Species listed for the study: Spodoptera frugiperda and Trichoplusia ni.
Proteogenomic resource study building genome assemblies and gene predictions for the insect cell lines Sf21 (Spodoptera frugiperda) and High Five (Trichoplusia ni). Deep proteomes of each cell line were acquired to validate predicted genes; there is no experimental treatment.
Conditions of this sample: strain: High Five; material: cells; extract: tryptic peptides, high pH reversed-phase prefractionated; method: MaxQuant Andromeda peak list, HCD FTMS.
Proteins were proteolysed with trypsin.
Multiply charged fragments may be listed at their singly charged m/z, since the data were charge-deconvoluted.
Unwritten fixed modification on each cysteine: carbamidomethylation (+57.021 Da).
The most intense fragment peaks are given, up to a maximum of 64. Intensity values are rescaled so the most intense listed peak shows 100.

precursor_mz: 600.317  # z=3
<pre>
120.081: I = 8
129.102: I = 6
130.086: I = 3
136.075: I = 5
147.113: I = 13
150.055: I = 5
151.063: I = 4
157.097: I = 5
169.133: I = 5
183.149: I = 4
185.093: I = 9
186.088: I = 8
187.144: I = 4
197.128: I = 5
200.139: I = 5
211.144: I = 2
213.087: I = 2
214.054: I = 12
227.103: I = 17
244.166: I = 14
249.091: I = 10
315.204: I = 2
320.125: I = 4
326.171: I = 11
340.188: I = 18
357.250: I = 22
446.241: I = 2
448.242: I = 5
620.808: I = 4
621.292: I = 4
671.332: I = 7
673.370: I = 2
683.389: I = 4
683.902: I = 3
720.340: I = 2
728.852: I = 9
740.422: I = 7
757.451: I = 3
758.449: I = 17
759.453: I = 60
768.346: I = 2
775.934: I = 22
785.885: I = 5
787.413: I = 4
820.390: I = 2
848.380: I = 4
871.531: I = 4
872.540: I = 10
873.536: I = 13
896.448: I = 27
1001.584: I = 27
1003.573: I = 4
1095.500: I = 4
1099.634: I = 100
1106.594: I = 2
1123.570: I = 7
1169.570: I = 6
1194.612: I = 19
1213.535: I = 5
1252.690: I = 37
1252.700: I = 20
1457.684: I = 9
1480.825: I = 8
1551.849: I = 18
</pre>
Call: TM[Oxidation]ANIPALVRDEDPLK
Chance of being right: 90%
Runners-up: none in contention
Modifications: oxidation on M2; Chemical formula: C77H131N21O26S; Calculated monoisotopic mass: 1797.9295 Da; Matched intensity: 20%; Bond coverage: 6 of 15; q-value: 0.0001; Neutral mass: 1797.929 Da
Labelled peaks:
* 147.113 = y1
* 357.250 = y3
* 1252.690 = y11
* 683.389 = y12++
* 740.422 = y13++
* 775.934 = y14++
* 249.091 = b2
* 320.125 = b3
* 129.102 = y1-H2O
* 130.086 = y1-NH3
* 185.093 = b2-CH4SO